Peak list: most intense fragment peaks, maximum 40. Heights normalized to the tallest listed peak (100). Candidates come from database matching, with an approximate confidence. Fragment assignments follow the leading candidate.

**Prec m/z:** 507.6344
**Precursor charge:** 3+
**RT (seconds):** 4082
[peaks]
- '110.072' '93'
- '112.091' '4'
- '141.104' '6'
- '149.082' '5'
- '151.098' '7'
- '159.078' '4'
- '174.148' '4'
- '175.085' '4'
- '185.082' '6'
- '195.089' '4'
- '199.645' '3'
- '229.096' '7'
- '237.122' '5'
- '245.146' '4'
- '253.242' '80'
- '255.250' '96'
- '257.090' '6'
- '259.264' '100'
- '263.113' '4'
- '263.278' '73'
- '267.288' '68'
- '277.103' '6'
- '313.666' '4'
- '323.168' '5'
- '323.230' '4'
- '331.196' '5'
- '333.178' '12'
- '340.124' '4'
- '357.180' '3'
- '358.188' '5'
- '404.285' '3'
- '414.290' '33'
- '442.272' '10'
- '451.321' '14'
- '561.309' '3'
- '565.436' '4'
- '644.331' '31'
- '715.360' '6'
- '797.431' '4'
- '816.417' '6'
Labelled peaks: 110.072 -> H immonium; 644.331 -> b3; 451.321 -> y1; 442.272 -> b1; 358.188 -> b4++; 313.666 -> b3-H2O++
Top hit: (+304.21)-HSDAELLK(+304.21) 95%
Chemical formula: C55[13C]14H115N13[15N]4O20 | Mass error: -2.7 ppm | Matched intensity: 21% | Bonds covered: 4 of 7 | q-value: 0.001 | Measured neutral mass: 1519.881 Da

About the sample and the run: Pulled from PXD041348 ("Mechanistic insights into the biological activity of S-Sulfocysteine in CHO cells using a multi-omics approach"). Derived from Cricetulus griseus. Cell pellets lysed in RIPA, reduced/alkylated, on-bead trypsin digestion (KingFisher), TMTpro 16plex labeling, mixed, high-pH reversed-phase fractionation; nanoLC on Aurora C18 column with timsTOF Pro in DDA-PASEF positive mode. Sample conditions: run type: fraction series; strain: CHO-K1 GS; material: cells; extract: tryptic peptides, high pH reversed-phase fraction; fraction: fraction 2. Cleaved with trypsin. The measurements were made on timsTOF Pro.